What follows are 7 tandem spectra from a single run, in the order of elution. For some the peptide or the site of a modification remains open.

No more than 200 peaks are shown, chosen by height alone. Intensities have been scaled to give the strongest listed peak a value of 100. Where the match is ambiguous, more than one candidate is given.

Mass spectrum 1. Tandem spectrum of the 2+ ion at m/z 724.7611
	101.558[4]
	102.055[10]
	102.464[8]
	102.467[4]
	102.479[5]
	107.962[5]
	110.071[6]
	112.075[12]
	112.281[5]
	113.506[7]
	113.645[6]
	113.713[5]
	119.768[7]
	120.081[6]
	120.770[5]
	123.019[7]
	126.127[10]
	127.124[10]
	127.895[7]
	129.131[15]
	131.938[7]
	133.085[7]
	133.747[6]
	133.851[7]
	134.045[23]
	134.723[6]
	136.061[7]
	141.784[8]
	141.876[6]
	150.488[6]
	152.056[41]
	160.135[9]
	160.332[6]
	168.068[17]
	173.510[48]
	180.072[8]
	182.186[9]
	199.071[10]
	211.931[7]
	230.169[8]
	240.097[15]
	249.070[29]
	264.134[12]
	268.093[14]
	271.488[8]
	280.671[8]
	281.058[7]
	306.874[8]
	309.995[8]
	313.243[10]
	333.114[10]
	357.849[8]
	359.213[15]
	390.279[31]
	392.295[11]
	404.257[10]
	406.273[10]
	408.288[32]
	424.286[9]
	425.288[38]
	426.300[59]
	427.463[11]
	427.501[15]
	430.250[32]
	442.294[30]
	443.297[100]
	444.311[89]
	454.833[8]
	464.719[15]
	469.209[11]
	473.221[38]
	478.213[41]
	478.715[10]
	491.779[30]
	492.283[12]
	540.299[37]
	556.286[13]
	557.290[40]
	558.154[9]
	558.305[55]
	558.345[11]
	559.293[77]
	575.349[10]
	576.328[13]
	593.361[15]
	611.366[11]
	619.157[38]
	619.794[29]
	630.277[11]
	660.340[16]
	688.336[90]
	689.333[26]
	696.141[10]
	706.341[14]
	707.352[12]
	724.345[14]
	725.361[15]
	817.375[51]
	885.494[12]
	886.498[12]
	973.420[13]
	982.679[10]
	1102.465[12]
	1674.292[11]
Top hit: [+229.1629]-EAEEESS[+79.9663]EDD [tentative] / [+229.1629]-EAEEES[+79.9663]SEDD [tentative]
Too few site-determining ions to place the modification firmly.
Fragment matches, assuming the first: 102.06 is imm. E | 126.13 is reporter | 127.12 is reporter | 129.13 is reporter | 134.05 is y1 | 230.17 is whole tag | 249.07 is y2 | 359.21 is b1 | 430.25 is b2 | 559.29 is b3 | 660.34 is a4 | 688.34 is b4 | 817.38 is b5 | 1102.47 is b8-H3PO4

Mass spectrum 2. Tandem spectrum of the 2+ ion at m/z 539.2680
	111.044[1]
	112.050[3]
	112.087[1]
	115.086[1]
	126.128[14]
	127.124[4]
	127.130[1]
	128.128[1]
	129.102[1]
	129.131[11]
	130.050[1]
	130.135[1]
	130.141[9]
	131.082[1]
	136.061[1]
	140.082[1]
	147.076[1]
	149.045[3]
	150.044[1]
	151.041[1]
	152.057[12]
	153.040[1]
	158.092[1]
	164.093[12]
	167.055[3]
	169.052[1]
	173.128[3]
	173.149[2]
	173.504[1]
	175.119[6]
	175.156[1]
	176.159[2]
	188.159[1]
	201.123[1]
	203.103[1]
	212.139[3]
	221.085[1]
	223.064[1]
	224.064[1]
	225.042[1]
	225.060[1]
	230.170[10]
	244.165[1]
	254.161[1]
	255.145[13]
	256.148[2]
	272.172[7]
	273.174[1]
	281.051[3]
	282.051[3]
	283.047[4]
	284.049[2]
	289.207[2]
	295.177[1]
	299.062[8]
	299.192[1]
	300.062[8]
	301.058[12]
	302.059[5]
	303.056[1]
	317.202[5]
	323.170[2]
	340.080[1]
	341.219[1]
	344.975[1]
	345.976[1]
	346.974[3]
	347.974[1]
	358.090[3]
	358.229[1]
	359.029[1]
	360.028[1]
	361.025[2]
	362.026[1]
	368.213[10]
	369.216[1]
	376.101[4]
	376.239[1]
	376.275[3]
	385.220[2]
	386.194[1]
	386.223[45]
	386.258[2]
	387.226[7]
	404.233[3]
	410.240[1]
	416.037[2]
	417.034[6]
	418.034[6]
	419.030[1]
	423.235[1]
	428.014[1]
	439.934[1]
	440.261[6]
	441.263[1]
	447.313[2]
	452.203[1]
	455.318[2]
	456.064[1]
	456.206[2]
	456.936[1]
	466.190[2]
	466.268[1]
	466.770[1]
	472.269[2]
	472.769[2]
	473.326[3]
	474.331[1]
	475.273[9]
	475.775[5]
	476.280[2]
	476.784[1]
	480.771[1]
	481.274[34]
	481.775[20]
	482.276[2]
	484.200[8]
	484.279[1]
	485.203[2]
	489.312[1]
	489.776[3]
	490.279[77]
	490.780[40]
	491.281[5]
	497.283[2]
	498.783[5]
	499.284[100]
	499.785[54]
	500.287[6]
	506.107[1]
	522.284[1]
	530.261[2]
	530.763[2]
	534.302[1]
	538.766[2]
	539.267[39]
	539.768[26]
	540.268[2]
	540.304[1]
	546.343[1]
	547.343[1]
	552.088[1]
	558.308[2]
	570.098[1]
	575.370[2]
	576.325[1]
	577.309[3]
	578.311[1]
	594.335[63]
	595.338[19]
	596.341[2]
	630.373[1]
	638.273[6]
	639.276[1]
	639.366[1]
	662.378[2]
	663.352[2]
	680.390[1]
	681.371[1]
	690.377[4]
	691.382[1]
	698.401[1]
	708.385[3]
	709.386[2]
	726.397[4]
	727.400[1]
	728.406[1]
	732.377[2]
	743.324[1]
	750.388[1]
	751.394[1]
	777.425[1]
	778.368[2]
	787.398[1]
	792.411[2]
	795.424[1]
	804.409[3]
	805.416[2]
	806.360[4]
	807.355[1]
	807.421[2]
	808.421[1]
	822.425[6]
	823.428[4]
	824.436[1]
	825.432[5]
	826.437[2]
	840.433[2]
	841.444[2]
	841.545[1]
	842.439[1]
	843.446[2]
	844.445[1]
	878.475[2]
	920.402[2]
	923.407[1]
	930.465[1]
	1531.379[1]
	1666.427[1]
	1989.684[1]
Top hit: [+229.1629]-SS[+79.9663]PGPAPR [good]
Fragment matches: 112.09 is imm. R-NH3 | 126.13 is reporter | 127.12 is reporter | 127.13 is reporter | 128.13 is reporter | 129.13 is reporter | 130.14 is reporter | 130.14 is reporter | 158.09 is y1-NH3 | 175.12 is y1 | 230.17 is whole tag | 254.16 is y2-H2O | 255.15 is y2-NH3 | 256.15 is y2-NH3 13C | 272.17 is y2 | 273.17 is y2 13C | 289.21 is a1 | 317.20 is b1 | 323.17 is int. PGPA | 386.22 is b2-H3PO4 | 387.23 is b2-H3PO4 13C | 423.24 is y4-NH3 | 440.26 is y4 | 441.26 is y4 13C | 456.21 is a2 | 466.19 is b2-H2O | 484.20 is b2 | 485.20 is b2 13C | 490.28 is parent-H3PO4(2+) | 490.78 is parent-H3PO4(2+) 13C | 491.28 is parent-H3PO4(2+) 13C2 | 497.28 is y5 | 530.26 is parent-H2O(2+) | 530.76 is parent-H2O(2+) 13C | 539.27 is parent(2+) | 539.77 is parent(2+) 13C | 540.27 is parent(2+) 13C2 | 577.31 is y6-NH3 | 578.31 is y6-NH3 13C | 594.34 is y6 | 595.34 is y6 13C | 596.34 is y6 13C2 | 638.27 is b4 | 639.28 is b4 13C | 663.35 is y7-H3PO4 | 708.39 is b6-H3PO4 | 709.39 is b6-H3PO4 13C | 743.32 is y7-H2O | 778.37 is a6 | 806.36 is b6

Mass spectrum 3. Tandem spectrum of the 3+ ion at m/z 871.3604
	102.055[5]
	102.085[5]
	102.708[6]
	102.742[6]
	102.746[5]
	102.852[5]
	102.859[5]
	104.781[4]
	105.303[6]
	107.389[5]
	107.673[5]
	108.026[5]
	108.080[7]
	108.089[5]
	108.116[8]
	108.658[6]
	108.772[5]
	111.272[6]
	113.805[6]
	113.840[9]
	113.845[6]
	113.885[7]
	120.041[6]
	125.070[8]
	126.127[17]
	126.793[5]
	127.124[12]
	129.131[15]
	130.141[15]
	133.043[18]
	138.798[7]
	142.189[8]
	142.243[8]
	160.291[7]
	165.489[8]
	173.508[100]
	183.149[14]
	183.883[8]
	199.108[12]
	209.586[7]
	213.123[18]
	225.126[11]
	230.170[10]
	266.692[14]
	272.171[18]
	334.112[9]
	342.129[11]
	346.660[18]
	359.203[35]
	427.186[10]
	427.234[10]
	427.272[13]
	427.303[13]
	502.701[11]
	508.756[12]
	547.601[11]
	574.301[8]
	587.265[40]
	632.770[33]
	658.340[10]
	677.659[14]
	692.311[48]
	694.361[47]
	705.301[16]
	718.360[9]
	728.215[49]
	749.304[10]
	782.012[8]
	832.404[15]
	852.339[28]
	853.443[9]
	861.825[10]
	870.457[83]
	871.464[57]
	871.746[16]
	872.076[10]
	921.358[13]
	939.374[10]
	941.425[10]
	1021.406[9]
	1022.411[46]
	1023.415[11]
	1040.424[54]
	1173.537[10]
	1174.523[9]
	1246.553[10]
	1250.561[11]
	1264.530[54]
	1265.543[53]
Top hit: [+229.1629]-DM[+15.9949]AEC[+57.0215]STPLPEDC[+57.0215]S[+79.9663]PTHSPR [good]
Fragment matches: 102.06 is imm. E | 126.13 is reporter | 127.12 is reporter | 129.13 is reporter | 130.14 is reporter | 133.04 is imm. C(cam) | 230.17 is whole tag | 272.17 is y2 | 342.13 is int. PED | 359.20 is y3 | 632.77 is y11-H3PO4(2+) | 692.31 is b4 | 694.36 is y6 | 852.34 is b5 | 921.36 is b6-H2O | 939.37 is b6 | 1022.41 is b7-H2O | 1023.42 is b7-H2O 13C | 1040.42 is b7 | 1250.56 is b9 | 1264.53 is y11-H3PO4 | 1265.54 is y11-H3PO4 13C

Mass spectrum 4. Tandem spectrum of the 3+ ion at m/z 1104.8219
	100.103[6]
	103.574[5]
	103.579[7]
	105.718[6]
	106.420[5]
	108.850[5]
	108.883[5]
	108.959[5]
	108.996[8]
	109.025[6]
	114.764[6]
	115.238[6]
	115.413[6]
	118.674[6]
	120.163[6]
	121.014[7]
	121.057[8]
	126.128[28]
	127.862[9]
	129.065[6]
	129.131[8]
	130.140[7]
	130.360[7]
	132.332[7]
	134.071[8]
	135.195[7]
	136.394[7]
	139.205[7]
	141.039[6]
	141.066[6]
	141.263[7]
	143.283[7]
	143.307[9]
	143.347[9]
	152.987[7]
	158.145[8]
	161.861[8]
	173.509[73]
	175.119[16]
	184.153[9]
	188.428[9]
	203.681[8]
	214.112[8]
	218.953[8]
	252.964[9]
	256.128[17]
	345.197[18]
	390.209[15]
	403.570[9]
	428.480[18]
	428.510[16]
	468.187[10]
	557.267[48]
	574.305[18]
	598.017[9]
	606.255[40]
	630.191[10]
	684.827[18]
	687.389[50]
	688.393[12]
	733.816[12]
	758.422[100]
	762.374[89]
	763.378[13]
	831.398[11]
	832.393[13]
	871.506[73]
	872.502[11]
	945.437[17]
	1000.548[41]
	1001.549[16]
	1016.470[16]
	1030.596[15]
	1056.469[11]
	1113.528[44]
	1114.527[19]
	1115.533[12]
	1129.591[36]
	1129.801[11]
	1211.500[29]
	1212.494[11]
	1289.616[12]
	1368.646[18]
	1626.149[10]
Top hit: [+229.1629]-DQTIALEEC[+57.0215]NQEGEPGTPANS[+79.9663]PSSTSQR [firm]
Fragment matches: 126.13 is reporter | 129.13 is reporter | 130.14 is reporter | 175.12 is y1 | 256.13 is int. PGT | 345.20 is b1 | 390.21 is y3 | 574.31 is b3 | 606.26 is y11(2+) | 684.83 is y14-H3PO4(2+) | 687.39 is b4 | 688.39 is b4 13C | 733.82 is y14(2+) | 758.42 is b5 | 762.37 is y7 | 763.38 is y7 13C | 831.40 is y8-H3PO4 | 871.51 is b6 | 872.50 is b6 13C | 945.44 is y9-H3PO4 | 1000.55 is b7 | 1001.55 is b7 13C | 1016.47 is y10-H3PO4 | 1113.53 is y11-H3PO4 | 1114.53 is y11-H3PO4 13C | 1115.53 is y11-H3PO4 13C2 | 1129.59 is b8 | 1211.50 is y11 | 1212.49 is y11 13C | 1289.62 is b9 | 1368.65 is y14-H3PO4

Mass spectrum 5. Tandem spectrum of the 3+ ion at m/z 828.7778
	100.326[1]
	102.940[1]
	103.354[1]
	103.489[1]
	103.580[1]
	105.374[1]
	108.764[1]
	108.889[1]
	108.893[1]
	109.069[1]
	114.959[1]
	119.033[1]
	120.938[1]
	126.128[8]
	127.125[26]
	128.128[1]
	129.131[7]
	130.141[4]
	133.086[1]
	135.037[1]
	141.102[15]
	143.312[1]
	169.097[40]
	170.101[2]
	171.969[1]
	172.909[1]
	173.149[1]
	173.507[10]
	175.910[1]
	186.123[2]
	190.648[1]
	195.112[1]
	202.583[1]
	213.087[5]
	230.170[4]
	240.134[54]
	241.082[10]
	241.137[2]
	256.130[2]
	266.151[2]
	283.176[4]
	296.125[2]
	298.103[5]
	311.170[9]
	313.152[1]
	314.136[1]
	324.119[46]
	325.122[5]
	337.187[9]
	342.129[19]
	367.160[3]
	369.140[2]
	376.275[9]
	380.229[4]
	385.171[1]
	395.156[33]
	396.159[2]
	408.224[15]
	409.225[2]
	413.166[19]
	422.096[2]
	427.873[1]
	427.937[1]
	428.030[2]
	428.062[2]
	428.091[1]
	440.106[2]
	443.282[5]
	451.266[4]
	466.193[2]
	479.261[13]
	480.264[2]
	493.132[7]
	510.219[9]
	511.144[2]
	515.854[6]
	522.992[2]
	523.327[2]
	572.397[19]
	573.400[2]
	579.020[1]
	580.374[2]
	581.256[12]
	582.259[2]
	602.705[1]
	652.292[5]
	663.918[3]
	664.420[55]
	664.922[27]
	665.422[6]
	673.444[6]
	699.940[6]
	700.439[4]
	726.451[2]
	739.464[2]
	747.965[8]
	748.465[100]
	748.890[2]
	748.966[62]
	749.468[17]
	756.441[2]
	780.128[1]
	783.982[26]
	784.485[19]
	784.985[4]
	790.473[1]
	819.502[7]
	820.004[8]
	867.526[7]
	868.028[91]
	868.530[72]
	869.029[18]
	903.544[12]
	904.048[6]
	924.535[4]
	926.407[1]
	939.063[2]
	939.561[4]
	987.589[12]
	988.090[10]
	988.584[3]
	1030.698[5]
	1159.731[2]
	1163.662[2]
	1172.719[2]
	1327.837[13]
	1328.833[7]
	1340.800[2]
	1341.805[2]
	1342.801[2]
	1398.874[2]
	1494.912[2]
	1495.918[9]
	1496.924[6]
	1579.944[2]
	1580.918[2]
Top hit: [+42.0106]-S[+79.9663]ETAPAAPAAPAPAEK[+229.1629]TPVK[+229.1629] [good] / [+42.0106]-SET[+79.9663]APAAPAAPAPAEK[+229.1629]TPVK[+229.1629] [speculative]
Too few site-determining ions to place the modification firmly.
Fragment matches, assuming the first: 126.13 is reporter | 127.13 is reporter | 128.13 is reporter | 129.13 is reporter | 130.14 is reporter | 141.10 is int. AP-CO | 169.10 is int. AP | 170.10 is int. AP 13C | 230.17 is whole tag | 240.13 is int. APA | 241.08 is b2-H3PO4 | 241.14 is int. APA 13C | 266.15 is int. PAP | 311.17 is int. APAA | 337.19 is int. PAAP | 342.13 is b3-H3PO4 | 376.28 is y1 | 408.22 is int. PAAPA | 409.23 is int. PAAPA 13C | 413.17 is b4-H3PO4 | 422.10 is b3-H2O | 440.11 is b3 | 479.26 is int. PAAPAA | 480.26 is int. PAAPAA 13C | 493.13 is b4-H2O | 510.22 is b5-H3PO4 | 511.14 is b4 | 515.85 is y5(2+) | 572.40 is y3 | 573.40 is y3 13C | 580.37 is y6(2+) | 581.26 is b6-H3PO4 | 582.26 is b6-H3PO4 13C | 652.29 is b7-H3PO4 | 664.42 is y8(2+) | 664.92 is y8(2+) 13C | 665.42 is y8(2+) 13C2 | 673.44 is y4 | 699.94 is y9(2+) | 700.44 is y9(2+) 13C | 739.46 is y10-H2O(2+) | 748.47 is y10(2+) | 748.97 is y10(2+) 13C | 749.47 is y10(2+) 13C2 | 756.44 is int. PAEK[+229.1629]T | 783.98 is y11(2+) | 784.49 is y11(2+) 13C | 784.99 is y11(2+) 13C2 | 819.50 is y12(2+) | 820.00 is y12(2+) 13C | 868.03 is y13(2+) | 868.53 is y13(2+) 13C | 869.03 is y13(2+) 13C2 | 903.54 is y14(2+) | 904.05 is y14(2+) 13C | 939.06 is y15(2+) | 987.59 is y16(2+) | 988.09 is y16(2+) 13C | 988.58 is y16(2+) 13C2 | 1030.70 is y5 | 1159.73 is y6 | 1327.84 is y8 | 1328.83 is y8 13C | 1398.87 is y9 | 1495.92 is y10 | 1496.92 is y10 13C

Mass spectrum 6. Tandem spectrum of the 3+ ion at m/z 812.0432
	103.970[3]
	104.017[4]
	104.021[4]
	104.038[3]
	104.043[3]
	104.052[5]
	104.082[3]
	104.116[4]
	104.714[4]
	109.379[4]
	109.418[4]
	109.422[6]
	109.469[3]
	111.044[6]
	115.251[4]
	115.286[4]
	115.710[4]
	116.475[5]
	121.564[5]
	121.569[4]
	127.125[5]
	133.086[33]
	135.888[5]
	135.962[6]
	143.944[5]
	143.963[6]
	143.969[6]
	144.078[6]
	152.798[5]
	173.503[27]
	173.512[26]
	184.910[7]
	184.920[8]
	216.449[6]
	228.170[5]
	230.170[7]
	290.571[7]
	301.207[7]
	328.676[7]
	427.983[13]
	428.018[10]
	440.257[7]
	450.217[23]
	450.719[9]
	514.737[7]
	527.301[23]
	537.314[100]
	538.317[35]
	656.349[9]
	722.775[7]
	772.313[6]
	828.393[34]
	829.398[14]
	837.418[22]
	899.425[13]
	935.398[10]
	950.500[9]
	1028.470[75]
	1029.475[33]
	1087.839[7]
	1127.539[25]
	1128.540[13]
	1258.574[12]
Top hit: [+229.1629]-APEEGDAEVMQLGSSS[+79.9663]PPPAR [fair] / [+229.1629]-APEEGDAEVMQLGSS[+79.9663]SPPPAR [speculative] / [+229.1629]-APEEGDAEVMQLGS[+79.9663]SSPPPAR [speculative]
Too few site-determining ions to place the modification firmly.
Fragment matches, assuming the first: 104.05 is imm. M | 127.13 is reporter | 230.17 is whole tag | 301.21 is b1 | 440.26 is y4 | 527.30 is b3 | 537.31 is y5 | 538.32 is y5 13C | 656.35 is b4 | 828.39 is b6 | 829.40 is b6 13C | 837.42 is y9-H3PO4 | 899.43 is b7 | 935.40 is y9 | 950.50 is y10-H3PO4 | 1028.47 is b8 | 1029.48 is b8 13C | 1127.54 is b9 | 1128.54 is b9 13C | 1258.57 is b10

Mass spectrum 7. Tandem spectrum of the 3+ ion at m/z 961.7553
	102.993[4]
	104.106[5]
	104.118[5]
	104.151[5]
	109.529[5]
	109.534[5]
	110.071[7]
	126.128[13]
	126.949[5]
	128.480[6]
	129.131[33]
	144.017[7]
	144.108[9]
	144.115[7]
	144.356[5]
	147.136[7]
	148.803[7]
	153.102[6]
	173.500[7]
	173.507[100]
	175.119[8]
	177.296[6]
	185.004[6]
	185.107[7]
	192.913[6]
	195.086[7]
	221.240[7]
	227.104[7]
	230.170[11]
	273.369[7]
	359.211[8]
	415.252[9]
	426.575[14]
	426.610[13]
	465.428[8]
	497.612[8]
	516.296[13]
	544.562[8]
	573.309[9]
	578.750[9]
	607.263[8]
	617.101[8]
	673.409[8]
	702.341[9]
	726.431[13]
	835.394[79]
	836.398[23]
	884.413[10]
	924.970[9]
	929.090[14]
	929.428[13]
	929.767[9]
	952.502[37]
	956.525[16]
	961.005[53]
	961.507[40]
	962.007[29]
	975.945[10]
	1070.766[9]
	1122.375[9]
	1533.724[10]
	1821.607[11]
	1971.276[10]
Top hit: [+229.1629]-GQTPLTEGSEDLDGHS[+79.9663]DPEESFAR [good]
Fragment matches: 110.07 is imm. H | 126.13 is reporter | 129.13 is reporter | 175.12 is y1 | 230.17 is whole tag | 415.25 is b2 | 516.30 is b3 | 578.75 is y10-H3PO4(2+) | 607.26 is y11-H3PO4(2+) | 726.43 is b5 | 835.39 is y7 | 836.40 is y7 13C | 929.09 is parent-H3PO4(3+) | 929.43 is parent-H3PO4(3+) 13C | 929.77 is parent-H3PO4(3+) 13C2 | 956.53 is b7 | 975.95 is b17-H3PO4(2+)

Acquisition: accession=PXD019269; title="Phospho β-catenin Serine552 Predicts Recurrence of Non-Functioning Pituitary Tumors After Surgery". Sample: Homo sapiens. Proteolytic enzyme: trypsin. Spectra were recorded on LTQ Orbitrap using HCD fragmentation.